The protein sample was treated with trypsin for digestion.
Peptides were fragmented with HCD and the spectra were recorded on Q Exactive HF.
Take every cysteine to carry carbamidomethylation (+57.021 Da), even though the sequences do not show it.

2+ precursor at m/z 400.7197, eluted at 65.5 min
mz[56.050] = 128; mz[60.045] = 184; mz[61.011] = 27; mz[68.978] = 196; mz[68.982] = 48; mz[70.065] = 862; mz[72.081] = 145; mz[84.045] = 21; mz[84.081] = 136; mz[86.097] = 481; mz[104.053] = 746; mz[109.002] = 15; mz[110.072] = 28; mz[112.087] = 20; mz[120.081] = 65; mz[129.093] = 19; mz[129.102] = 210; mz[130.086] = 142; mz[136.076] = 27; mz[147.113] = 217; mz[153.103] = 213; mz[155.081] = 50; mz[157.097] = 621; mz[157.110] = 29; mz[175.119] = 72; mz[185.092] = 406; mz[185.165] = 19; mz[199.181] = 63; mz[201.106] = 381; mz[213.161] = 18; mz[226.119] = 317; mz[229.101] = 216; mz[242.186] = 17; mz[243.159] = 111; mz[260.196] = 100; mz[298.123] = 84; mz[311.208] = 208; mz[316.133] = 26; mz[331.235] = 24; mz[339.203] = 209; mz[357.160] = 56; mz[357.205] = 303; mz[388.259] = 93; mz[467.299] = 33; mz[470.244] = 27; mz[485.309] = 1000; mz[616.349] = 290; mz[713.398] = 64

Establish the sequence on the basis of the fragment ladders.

The precursor's neutral mass is 799.425 Da, given m/z 400.7197 and charge 2+.

Series: y; read from: C-terminus; start: water plus a proton (19.018):
y1 147.113: +128.095 = K
y2 260.196: +113.083 = L/I
y3 331.235: +71.039 = A
y4 388.259: +57.024 = G
y5 485.309: +97.050 = P
y6 616.349: +131.040 = M
y7 713.398: +97.049 = P
Delta mass, final y ion to intact peptide (MH+): 87.03 = S

For the b series, read from the N-terminus and start from a proton (1.007):
b2 185.092: +184.085 = a mass that would fit P + S
b3 316.133: +131.041 = M

Matched peptide: SPMPGAIK. Calculated mass: 799.426 Da. The mass differences alone cannot distinguish L from I.

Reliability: 0.99
Ions assigned: y_5 485.309; P immonium 70.065; M immonium 104.053; a_2 157.097; L/I immonium 86.097; b_2 185.092; internal PM-CO 201.106; internal PGA 226.119; y_7^2 357.205; y_6 616.349; y_1 147.113; internal PM 229.101; y_1-H2O 129.102; internal PGAI 339.203; a_1 60.045; y_1-NH3 130.086; K-NH3 immonium 84.081; y_5^2 243.159; y_2 260.196; y_4 388.259; b_3-H2O 298.123; y_7 713.398; internal MPGA 357.160; internal PG 155.081; b_3 316.133; y_3 331.235; y_2-H2O 242.186